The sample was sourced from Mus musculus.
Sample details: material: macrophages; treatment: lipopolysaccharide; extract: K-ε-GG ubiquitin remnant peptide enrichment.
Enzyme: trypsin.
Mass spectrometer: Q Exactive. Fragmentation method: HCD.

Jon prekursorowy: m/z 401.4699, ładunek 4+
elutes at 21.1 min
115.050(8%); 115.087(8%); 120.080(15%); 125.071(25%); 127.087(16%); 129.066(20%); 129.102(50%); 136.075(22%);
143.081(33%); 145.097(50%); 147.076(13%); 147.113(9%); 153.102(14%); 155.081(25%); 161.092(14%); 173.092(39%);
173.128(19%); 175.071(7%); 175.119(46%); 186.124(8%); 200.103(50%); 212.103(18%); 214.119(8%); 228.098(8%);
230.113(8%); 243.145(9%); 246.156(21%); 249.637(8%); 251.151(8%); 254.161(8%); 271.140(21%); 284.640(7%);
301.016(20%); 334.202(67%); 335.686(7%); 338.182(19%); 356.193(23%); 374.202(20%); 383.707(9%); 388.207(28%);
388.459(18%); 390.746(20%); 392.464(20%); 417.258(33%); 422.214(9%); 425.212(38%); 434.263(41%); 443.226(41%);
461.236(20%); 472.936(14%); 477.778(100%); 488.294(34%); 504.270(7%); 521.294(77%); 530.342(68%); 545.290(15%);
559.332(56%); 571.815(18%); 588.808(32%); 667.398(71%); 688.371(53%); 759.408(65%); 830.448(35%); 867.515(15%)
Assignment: KGSTSTSSSLHLK[+114.0429]R (0.99)
Mods: a diglycine remnant of ubiquitin on K13
Formula: C65H115N23O24
Mass error: +1.2 ppm
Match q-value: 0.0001
Source protein: Telomerase protein component 1 (Tep1, P97499)
Position in protein: 2358-2371
Measured neutral mass: 1601.850 Da
Matched peaks: [(175.119, "y1"), (186.124, "b2"), (334.202, "y4²⁺"), (338.182, "int SLH"), (356.193, "b4-H2O"), (374.202, "b4"), (390.746, "y5²⁺"), (417.258, "y2"), (425.212, "int SSLH"), (434.263, "y6²⁺"), (443.226, "b5-H2O"), (461.236, "b5"), (477.778, "y7²⁺"), (521.294, "y8²⁺"), (530.342, "y3"), (571.815, "y9²⁺"), (667.398, "y4"), (867.515, "y6")]